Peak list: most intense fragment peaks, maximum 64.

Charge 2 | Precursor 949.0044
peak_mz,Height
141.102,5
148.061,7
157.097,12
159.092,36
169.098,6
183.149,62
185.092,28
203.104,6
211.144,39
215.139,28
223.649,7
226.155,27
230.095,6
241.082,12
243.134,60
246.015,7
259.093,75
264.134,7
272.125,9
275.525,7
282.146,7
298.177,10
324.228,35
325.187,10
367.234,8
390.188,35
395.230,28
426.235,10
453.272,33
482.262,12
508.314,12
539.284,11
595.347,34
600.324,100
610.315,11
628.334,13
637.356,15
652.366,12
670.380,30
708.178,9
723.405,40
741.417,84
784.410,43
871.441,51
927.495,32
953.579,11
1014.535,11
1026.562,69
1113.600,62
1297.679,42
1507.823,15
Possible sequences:
- APKETTIWVSPSPILEE 99%
Modifications: none; Chemical formula: C87H137N19O28; Calculated monoisotopic mass: 1895.9880 Da; Precursor mass error: +3.3 ppm; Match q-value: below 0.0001; Taxon: Mus musculus; Order not shown by the fragments: A1-P2, K3-E4, P11-S12, P13-I14, L15-E16
Interpreted peaks:
- 600.324: y5
- 741.417: b7
- 259.093: y2-18
- 1026.562: b9
- 1113.600: b10
- 183.149: internal-PI-28
- 243.134: internal-LE
- 871.441: y8
- 784.410: y7
- 1297.679: b12
- 723.405: b7-18
- 211.144: internal-PI
- 159.092: Imm-W
- 390.188: y3
- 324.228: internal-PIL
- 453.272: internal-PILE
- 927.495: b8
- 670.380: internal-PKETTI
- 215.139: internal-TI
- 185.092: internal-SP
- 395.230: internal-PSPI
- 226.155: internal-PK
- 1507.823: b14
- 637.356: internal-PSPILE
- 628.334: b6
- 157.097: internal-SP-28
- 508.314: internal-PSPIL
- 610.315: b6-18
- 298.177: internal-SPI
- 426.235: b4
- 272.125: internal-SPS
- 148.061: y1
- 282.146: internal-PSP
- 264.134: internal-PSP-18
- 169.098: b2
- 203.104: internal-TT
- 141.102: a2

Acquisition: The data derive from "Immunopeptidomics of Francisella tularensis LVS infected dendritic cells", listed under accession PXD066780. Protease treatment was omitted before the peptides were measured. MS instrument: Q Exactive.